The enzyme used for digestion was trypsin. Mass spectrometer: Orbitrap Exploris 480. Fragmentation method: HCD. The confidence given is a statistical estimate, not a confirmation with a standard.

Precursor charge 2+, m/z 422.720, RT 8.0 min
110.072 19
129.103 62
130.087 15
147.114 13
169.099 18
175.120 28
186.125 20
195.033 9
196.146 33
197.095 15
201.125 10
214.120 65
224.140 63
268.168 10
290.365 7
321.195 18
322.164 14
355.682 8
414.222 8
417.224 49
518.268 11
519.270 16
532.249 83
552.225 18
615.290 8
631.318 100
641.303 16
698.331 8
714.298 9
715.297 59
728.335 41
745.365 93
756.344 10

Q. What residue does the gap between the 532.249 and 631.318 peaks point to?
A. The observed gap, 99.069, agrees with the residue mass of valine (V), 99.068.

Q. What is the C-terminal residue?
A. Arginine, i.e. R.

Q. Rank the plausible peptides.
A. VNVDQNR
Confidence: 98%

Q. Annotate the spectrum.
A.
631.318,y5
745.365,y6
532.249,y4
214.120,b2
417.224,y3
728.335,y6-NH3
175.120,y1
186.125,a2
197.095,b2-NH3

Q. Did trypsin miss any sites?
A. None.

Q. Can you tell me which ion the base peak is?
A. The signal at m/z 631.318 is annotated y5: the last 5 residues (VDQNR), charge 1+.

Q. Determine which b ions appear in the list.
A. b2.